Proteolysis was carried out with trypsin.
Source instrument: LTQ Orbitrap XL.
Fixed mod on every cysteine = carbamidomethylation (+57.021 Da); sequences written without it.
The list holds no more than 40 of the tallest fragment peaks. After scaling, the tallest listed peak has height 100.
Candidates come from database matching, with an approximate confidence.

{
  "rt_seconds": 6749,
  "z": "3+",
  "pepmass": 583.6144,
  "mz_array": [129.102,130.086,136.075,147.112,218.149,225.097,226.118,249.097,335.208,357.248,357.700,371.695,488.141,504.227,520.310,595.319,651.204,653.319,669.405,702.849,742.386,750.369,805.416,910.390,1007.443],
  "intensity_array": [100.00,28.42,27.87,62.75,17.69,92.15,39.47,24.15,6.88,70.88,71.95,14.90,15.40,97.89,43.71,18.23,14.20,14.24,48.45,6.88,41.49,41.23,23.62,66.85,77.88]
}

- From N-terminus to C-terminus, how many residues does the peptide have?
  14 amino acid residues.

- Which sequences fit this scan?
  #1 SHKIEFPCDDYPIK, 0.99

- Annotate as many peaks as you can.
  147.112	y1
357.248	y3
520.310	y4
750.369	y6
910.390	y7
1007.443	y8
504.227	y8 2+
225.097	b2
595.319	b5
742.386	b6
371.695	b6 2+
129.102	y1-H2O
130.086	y1-NH3
488.141	int(PCDD)
651.204	int(PCDDY)
136.075	imm. Y